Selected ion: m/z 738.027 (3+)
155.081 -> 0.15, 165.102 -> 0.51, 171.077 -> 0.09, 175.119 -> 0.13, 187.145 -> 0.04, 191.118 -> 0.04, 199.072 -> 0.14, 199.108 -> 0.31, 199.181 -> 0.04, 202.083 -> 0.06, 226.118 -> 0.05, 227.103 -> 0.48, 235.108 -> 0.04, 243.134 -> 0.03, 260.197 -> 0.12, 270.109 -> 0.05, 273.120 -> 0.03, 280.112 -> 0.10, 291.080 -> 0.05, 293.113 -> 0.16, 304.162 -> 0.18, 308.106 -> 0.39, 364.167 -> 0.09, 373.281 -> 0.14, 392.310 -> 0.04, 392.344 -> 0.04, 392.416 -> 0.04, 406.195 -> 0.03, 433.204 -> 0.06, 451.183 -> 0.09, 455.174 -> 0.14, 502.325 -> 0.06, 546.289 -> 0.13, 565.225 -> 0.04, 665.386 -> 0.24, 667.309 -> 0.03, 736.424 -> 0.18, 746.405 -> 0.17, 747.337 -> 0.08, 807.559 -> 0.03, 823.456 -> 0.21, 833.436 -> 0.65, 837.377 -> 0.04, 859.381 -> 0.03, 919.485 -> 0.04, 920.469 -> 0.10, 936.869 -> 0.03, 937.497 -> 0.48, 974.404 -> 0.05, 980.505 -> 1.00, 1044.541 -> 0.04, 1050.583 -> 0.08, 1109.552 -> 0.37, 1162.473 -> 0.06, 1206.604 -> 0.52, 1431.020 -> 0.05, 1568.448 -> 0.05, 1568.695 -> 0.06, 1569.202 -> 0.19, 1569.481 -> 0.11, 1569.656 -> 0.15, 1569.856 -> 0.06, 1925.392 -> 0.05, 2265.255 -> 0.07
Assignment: FC[+57.0215]FFKEDSTLNSAYEILK (0.99)
Theoretical neutral mass: 2211.0558 Da
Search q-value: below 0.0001
Precursor neutral mass: 2211.059 Da
Matched peaks:
187.145 y3++
260.197 y2
273.120 internal NSA
280.112 a2
308.106 b2
373.281 y3
406.195 internal YEI
451.183 internal SAYE
455.174 b3
502.325 y4
665.386 y5
736.424 y6
823.456 y7
859.381 b6
919.485 y8-H2O
920.469 y8-NH3
937.497 y8
974.404 b7
1050.583 y9

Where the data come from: The sample was taken from Schistosoma mansoni. Digestion: trypsin.